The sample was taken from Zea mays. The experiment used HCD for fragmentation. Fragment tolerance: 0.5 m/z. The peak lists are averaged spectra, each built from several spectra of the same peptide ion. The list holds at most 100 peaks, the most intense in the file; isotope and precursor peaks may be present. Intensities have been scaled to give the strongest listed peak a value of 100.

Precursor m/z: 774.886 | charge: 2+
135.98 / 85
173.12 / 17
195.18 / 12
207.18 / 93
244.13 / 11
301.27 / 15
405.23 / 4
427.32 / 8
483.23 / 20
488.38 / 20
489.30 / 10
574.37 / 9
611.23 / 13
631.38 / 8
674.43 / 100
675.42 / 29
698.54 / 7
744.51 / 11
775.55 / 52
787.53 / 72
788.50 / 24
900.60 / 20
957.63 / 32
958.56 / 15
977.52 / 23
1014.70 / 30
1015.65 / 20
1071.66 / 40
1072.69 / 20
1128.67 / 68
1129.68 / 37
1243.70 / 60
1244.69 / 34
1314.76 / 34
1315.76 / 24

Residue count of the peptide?
16 residues long.

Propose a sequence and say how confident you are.
AYADGGGGLLGEEALR
Probability correct: 0.99

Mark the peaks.
488.38	y4
674.43	y6 +GE
787.53	y7 +L
900.60	y8 +L
957.63	y9 +G
1014.70	y10 +G
1071.66	y11 +G
1128.67	y12 +G
1243.70	y13 +D
1314.76	y14 +A
574.37	b7-18
631.38	b8-18
744.51	b9-18
207.18	a2
135.98	imm. Y
675.42	y6 isotope
788.50	y7 isotope
958.56	y9 isotope
1015.65	y10 isotope
1072.69	y11 isotope
1129.68	y12 isotope
1244.69	y13 isotope
1315.76	y14 isotope

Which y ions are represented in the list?
y4, y6, y7, y8, y9, y10, y11, y12, y13 and y14.

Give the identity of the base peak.
The peak at m/z 674.43 belongs to y6, i.e. the last 6 residues (GEEALR), charge 1+.

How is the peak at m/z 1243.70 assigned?
The peak at m/z 1243.70 belongs to y13, i.e. the last 13 residues (DGGGGLLGEEALR), charge 1+.